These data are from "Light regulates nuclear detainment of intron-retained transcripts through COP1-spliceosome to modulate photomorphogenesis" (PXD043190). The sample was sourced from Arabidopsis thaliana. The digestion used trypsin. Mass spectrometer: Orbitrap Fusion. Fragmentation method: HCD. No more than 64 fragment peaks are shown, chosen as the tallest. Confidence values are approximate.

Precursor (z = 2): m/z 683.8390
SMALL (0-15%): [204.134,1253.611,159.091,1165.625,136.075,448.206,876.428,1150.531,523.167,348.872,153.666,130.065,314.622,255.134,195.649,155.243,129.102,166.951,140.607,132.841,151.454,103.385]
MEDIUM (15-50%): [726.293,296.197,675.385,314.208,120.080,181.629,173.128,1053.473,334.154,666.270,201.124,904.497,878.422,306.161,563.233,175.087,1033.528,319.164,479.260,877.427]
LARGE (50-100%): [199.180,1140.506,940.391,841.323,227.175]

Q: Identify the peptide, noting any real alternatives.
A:
1. ILSIVDYDEDGK (0.99)

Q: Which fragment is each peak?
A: y1-H2O 129.102 | imm Y 136.075 | LS-CO internal 173.128 | a2 199.180 | LS internal 201.124 | y2 204.134 | b2 227.175 | b3-H2O 296.197 | b3 314.208 | y3 319.164 | y4 448.206 | DYDE internal 523.167 | y5 563.233 | y6 726.293 | y7 841.323 | y8 940.391 | y9 1053.473 | y10 1140.506 | y11 1253.611

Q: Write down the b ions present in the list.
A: b2 and b3.

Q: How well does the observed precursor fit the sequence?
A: Calculation gives m/z 683.8405, hence an error of -2.1 ppm.